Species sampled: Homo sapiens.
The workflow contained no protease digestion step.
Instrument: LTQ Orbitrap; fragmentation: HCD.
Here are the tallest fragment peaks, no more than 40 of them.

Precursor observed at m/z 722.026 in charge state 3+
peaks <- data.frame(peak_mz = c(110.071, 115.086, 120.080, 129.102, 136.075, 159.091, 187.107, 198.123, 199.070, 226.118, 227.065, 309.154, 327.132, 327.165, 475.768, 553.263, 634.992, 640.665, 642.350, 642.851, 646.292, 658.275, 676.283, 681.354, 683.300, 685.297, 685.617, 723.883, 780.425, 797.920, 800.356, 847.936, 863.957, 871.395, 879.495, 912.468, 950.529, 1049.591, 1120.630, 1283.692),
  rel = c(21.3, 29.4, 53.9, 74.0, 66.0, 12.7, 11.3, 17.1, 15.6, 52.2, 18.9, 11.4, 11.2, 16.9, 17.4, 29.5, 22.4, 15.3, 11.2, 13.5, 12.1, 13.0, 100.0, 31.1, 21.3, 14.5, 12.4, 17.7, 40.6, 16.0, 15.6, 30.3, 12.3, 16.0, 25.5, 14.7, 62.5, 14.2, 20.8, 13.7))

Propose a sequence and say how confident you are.
1) EDPQTFYYAVAVVKKDSGF [99%]

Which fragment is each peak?
120.080 = Imm-F, 136.075 = Imm-Y, 198.123 = PQ-CO internal, 226.118 = PQ internal, 227.065 = b2-H2O, 309.154 = PQT-H2O internal, 327.132 = YY internal, 327.165 = PQT internal, 475.768 = y9 2+, 553.263 = y5, 640.665 = y17 3+, 642.350 = y12 2+, 642.851 = y12 2+ iso1, 681.354 = y6, 723.883 = y13 2+, 780.425 = y7, 800.356 = PQTFYY internal, 847.936 = y15 2+, 879.495 = y8, 950.529 = y9, 1049.591 = y10, 1120.630 = y11, 1283.692 = y12